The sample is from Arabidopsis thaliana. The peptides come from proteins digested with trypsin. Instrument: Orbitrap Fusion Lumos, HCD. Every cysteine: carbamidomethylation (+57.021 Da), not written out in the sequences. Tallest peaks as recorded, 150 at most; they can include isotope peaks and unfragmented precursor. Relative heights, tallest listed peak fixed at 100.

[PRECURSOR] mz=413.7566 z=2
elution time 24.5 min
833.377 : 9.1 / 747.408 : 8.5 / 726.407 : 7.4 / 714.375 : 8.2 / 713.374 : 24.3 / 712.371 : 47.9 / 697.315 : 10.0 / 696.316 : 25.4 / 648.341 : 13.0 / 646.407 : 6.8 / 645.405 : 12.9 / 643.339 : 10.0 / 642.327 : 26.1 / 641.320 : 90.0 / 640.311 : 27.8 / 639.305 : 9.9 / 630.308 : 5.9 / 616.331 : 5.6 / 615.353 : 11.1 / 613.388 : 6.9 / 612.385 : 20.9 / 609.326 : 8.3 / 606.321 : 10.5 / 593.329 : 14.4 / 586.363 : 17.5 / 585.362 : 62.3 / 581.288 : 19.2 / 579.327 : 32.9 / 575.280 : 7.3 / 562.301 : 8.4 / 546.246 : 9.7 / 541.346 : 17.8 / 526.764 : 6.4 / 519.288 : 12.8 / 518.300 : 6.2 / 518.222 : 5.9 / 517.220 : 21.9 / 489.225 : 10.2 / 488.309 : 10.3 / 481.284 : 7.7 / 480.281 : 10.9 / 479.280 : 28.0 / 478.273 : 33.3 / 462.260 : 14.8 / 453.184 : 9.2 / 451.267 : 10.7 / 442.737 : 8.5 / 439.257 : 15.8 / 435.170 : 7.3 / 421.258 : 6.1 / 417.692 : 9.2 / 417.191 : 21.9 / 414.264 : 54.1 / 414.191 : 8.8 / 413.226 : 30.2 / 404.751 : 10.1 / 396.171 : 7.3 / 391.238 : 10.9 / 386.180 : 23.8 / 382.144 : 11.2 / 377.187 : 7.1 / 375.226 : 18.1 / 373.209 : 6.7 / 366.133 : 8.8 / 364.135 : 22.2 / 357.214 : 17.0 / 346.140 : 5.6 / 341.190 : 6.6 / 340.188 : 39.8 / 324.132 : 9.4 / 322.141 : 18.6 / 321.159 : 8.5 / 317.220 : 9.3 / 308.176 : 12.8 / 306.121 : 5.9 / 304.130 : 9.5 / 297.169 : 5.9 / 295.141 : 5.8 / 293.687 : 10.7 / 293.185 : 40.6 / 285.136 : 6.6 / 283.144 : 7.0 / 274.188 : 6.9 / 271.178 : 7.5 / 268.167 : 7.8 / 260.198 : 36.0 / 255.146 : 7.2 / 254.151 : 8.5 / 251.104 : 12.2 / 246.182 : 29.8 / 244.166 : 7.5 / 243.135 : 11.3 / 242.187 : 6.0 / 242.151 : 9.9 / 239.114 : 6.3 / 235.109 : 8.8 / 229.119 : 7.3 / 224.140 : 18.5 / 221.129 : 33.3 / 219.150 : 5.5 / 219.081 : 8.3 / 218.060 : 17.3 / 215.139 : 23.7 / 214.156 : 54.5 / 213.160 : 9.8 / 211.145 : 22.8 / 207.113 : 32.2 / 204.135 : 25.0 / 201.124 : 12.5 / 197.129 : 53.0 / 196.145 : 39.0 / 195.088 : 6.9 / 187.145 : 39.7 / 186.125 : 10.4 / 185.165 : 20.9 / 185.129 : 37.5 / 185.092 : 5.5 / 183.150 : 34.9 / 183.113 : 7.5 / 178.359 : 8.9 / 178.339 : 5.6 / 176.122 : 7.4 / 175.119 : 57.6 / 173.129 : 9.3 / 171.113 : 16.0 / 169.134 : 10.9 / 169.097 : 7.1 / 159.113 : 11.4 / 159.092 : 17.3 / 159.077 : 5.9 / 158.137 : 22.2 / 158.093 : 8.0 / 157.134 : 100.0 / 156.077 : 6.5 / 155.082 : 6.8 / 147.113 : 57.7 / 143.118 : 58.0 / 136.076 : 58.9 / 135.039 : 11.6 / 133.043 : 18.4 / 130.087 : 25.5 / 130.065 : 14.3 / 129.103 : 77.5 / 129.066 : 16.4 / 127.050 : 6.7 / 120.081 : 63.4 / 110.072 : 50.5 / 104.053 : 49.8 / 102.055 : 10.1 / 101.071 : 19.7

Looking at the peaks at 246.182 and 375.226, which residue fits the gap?
That is a gap of 129.044, so it matches glutamate (E) (residue mass 129.043).

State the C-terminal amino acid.
K (lysine).

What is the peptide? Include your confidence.
QIPIEVK, secure, 99%

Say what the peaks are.
101.071 (a1), 102.055 (imm E), 129.103 (y1-H2O), 130.087 (y1-NH3), 147.113 (y1), 214.156 (a2), 224.140 (b2-H2O), 242.151 (b2), 246.182 (y2), 293.185 (y5^2), 293.687 (y5^2 13C), 357.214 (y3-H2O), 375.226 (y3), 404.751 (prec-H2O^2), 488.309 (y4), 585.362 (y5), 586.363 (y5 13C)